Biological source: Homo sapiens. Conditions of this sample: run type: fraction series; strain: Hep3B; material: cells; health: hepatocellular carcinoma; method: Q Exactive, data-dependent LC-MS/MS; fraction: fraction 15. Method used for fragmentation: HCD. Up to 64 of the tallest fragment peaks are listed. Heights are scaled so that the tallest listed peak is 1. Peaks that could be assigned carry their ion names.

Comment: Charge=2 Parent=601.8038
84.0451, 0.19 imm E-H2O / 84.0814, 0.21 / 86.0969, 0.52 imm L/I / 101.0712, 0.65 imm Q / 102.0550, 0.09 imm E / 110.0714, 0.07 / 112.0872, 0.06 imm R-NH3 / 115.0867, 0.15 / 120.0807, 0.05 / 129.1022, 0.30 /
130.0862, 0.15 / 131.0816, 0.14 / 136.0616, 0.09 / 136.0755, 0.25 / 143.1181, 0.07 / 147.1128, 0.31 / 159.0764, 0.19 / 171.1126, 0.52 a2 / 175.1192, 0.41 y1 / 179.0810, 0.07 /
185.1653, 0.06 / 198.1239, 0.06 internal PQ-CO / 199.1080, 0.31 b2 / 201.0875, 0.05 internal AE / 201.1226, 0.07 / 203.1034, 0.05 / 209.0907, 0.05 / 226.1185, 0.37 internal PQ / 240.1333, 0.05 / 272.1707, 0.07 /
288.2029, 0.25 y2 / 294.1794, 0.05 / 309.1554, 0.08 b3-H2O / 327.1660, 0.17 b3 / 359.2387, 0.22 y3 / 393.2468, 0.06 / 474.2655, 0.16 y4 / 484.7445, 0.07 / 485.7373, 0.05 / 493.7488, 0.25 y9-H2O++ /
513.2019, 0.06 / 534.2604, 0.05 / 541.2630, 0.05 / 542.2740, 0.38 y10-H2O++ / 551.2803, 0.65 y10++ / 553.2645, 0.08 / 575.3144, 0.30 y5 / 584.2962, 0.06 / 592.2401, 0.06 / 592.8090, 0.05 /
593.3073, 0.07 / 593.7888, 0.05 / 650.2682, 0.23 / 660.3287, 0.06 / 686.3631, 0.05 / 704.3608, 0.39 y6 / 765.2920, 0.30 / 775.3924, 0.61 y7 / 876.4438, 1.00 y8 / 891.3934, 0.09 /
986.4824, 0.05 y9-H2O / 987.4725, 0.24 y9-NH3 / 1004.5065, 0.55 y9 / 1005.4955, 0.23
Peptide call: TPQTAETDAIR
Match probability: 0.99
Mods: none | Error: -0.7 ppm | Bond coverage: 10 of 10 | Order not shown by the fragments: none